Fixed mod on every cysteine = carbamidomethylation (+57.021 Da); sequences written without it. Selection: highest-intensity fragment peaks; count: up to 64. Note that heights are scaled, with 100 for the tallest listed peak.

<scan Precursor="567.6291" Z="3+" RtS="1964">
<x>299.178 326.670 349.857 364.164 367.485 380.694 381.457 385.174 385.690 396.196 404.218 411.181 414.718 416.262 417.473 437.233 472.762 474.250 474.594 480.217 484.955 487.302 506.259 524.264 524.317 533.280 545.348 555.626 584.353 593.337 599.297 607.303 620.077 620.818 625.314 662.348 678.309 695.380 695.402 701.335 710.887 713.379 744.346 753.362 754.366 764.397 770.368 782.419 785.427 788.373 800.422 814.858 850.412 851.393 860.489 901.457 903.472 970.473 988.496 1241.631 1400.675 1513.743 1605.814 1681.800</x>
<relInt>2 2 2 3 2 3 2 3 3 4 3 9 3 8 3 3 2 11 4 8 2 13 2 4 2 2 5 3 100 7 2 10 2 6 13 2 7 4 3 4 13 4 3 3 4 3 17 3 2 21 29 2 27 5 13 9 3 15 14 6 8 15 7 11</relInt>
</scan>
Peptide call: MAAHITYLSEPALQR
Estimated confidence: high, 99%
Modifications: none
Chemical formula: C75H121N21O22S
Matched intensity: 54%
Measured neutral mass: 1699.865 Da
Order not shown by the fragments: A2-H4, L13-R15
Explained peaks:
m/z 416.262: y3
m/z 487.302: y4
m/z 584.353: y5
m/z 800.422: y7
m/z 785.427: y14++
m/z 411.181: b4
m/z 524.264: b5
m/z 625.314: b6
m/z 788.373: b7
m/z 901.457: b8
m/z 988.496: b9
m/z 695.380: y6-H2O
m/z 782.419: y7-H2O
m/z 506.259: b5-H2O
m/z 607.303: b6-H2O
m/z 770.368: b7-H2O
m/z 385.690: b7-H2O++
m/z 970.473: b9-H2O
m/z 385.174: SEPA internal

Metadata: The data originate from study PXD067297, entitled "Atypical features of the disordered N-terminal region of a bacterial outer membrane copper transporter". Sample source (organism): Caulobacter vibrioides NA1000. Conditions of this sample: strain: NA1000; medium: PYE. The enzyme used for digestion was trypsin. Analysis was carried out on timsTOF Pro.